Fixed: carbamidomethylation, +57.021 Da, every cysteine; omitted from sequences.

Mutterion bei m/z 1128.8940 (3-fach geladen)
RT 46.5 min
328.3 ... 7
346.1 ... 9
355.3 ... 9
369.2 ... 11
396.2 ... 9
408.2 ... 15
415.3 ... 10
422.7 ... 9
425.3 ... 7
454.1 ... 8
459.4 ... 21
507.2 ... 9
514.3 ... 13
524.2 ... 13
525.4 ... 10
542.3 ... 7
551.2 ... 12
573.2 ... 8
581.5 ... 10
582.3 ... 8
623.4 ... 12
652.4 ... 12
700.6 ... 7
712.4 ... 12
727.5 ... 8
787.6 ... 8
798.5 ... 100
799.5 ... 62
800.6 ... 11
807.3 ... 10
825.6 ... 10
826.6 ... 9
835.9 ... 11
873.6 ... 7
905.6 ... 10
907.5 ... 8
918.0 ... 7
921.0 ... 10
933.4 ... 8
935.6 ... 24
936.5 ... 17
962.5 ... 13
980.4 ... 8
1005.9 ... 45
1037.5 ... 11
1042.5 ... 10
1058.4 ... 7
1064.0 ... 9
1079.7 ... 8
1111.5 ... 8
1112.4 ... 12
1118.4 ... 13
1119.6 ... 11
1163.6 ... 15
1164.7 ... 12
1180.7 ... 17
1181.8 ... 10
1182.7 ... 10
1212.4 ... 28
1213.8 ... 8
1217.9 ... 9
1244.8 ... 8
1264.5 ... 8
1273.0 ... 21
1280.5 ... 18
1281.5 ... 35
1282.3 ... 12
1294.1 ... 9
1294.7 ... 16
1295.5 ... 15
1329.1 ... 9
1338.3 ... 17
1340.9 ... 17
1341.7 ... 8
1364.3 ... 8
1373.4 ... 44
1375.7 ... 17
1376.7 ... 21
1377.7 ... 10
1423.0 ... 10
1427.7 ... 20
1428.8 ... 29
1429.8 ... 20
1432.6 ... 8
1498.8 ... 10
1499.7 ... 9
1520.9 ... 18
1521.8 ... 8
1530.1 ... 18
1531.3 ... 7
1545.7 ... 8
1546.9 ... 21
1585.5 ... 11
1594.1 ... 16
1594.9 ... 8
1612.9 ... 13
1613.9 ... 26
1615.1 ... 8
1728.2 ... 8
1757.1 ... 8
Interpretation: AQGADVVAIHNSPDGININASCGSTHPEILQAK
Chance of being right: 99%
Runners-up: none
Mods: only the fixed ones; Elemental formula: C142H230N44O50S; Calculated monoisotopic mass: 3383.6528 Da; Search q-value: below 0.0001; Protein match: Phosphoglucosamine mutase (glmM, U1F6J0); Location: 198-230; Neutral mass: 3383.660 Da; Order not fixed by the main ion series: A1-V6, V7-A8, N11-S12, P13-D14, G15-I18, S21-C22, G23-T25, P27-I29, L30-K33
Peak annotations:
m/z 459.4: y4
m/z 798.5: y7 +PEI
m/z 935.6: y8 +H
m/z 1180.7: y11 +GST
m/z 1427.7: y13 +SC
m/z 1498.8: y14 +A
m/z 1612.9: y15 +N
m/z 1005.9: y19 2+
m/z 1111.5: y21 2+ +PD
m/z 1212.4: y23 2+ +NS
m/z 542.3: b6
m/z 712.4: b8 +VA
m/z 825.6: b9 +I
m/z 962.5: b10 +H
m/z 1163.6: b12 +NS
m/z 1375.7: b14 +PD
m/z 1294.1: b26 2+
m/z 425.3: b5-H2O
m/z 623.4: b7-H2O
m/z 415.3: a5
m/z 514.3: a6
m/z 799.5: y7 M+1
m/z 936.5: y8 M+1
m/z 1164.7: b12 M+1
m/z 1181.8: y11 M+1
m/z 1499.7: y14 M+1

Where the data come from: Sampled organism(s): Cutibacterium granulosum DSM 20700. Proteolysis was carried out with trypsin. Spectra were acquired by CID fragmentation; the instrument was Orbitrap Fusion Lumos. Fragment tolerance: 0.5 m/z.